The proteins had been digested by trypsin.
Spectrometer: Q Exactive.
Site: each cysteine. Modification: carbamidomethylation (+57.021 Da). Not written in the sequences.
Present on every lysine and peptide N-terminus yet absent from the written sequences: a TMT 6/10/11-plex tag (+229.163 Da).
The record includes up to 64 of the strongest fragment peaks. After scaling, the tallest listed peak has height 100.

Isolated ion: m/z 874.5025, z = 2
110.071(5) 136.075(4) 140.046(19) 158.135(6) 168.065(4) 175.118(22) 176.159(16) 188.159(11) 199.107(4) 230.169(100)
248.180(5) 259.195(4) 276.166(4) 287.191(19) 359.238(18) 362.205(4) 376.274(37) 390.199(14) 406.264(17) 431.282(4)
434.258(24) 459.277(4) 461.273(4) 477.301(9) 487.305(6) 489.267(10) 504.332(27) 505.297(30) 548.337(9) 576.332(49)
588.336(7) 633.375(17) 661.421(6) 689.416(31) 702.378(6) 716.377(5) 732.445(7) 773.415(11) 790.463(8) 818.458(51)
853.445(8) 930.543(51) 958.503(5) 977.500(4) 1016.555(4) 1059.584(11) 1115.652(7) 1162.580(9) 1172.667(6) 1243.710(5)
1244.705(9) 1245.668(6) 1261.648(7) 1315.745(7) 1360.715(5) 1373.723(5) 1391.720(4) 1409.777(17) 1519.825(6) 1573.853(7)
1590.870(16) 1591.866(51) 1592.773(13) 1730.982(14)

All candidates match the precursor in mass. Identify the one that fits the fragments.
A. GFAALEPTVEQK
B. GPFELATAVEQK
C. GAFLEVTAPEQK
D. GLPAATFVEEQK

A

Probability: 99%
Peaks accounted for:
199.107  internal PT
230.169  tag ion
259.195  a1
287.191  b1
376.274  y1
406.264  a2
434.258  b2
477.301  a3
487.305  y2-NH3
504.332  y2
505.297  b3
548.337  a4
576.332  b4
633.375  y3
661.421  a5
689.416  b5
732.445  y4
790.463  a6
818.458  b6
930.543  y6
1016.555  b8
1059.584  y7
1172.667  y8
1243.710  y9